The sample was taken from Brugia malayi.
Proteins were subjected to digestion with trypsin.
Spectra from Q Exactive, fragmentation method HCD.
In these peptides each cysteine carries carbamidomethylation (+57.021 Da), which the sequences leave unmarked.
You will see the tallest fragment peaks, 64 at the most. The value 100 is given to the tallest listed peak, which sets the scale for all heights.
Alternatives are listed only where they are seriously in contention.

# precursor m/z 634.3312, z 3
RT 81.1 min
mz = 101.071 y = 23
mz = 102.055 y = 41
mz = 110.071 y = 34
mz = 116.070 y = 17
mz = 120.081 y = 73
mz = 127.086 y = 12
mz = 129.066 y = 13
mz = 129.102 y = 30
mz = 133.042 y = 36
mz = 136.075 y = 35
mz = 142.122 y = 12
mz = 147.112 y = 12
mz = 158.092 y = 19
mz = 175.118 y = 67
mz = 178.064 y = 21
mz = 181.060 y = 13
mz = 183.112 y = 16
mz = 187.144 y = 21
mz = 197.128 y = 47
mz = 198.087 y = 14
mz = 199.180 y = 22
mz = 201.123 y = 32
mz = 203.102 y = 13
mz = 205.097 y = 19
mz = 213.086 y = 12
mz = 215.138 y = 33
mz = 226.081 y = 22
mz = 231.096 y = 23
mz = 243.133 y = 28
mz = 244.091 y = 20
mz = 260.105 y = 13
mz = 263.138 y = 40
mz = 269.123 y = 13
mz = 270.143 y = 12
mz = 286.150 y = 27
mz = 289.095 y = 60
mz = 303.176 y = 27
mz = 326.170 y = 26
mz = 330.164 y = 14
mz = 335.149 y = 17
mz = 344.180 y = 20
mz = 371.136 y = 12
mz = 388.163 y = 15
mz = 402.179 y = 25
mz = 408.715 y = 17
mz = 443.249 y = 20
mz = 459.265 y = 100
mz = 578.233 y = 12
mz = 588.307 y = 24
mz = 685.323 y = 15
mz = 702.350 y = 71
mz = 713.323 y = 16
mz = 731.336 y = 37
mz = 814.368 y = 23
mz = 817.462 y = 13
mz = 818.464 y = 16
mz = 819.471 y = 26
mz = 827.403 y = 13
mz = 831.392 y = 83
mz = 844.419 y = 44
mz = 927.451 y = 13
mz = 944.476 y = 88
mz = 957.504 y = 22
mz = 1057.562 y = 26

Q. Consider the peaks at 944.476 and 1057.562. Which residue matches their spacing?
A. The peaks are 113.086 apart, matching leucine or isoleucine (L/I) with residue mass 113.084.

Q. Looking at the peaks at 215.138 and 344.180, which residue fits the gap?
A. Gap: 129.042 | Match: glutamate (E) | Residue mass: 129.043

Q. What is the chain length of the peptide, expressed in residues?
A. It has 16 residues.

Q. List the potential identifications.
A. LTEVCQIIIENEGVQR
Match probability: 99%

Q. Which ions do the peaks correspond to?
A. 101.071 = imm Q | 102.055 = imm E | 133.042 = imm C(cam) | 158.092 = y1-NH3 | 175.118 = y1 | 187.144 = a2 | 197.128 = b2-H2O | 203.102 = int TE-CO | 213.086 = int TE-H2O | 215.138 = b2 | 226.081 = int EN-H2O | 231.096 = int TE | 243.133 = int IE | 244.091 = int EN | 260.105 = int VC | 286.150 = y2-NH3 | 289.095 = int CQ | 303.176 = y2 | 326.170 = b3-H2O | 330.164 = int TEV | 344.180 = b3 | 388.163 = int VCQ | 402.179 = int CQI | 443.249 = b4 | 459.265 = y4 | 588.307 = y5 | 685.323 = y6-NH3 | 702.350 = y6 | 713.323 = b6-H2O | 731.336 = b6 | 814.368 = y7-NH3 | 831.392 = y7 | 844.419 = b7 | 927.451 = y8-NH3 | 944.476 = y8 | 957.504 = b8 | 1057.562 = y9

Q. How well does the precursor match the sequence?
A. Calculated m/z 634.3314 implies an error of -0.3 ppm.

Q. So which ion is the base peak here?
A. The ion at m/z 459.265 is y4, corresponding to the last 4 residues (GVQR), charge 1+.

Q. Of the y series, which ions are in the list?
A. y1, y2, y4, y5, y6, y7, y8 and y9.

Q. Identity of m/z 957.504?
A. m/z 957.504 is identified as b8, representing the first 8 residues (LTEVCQII), charge 1+.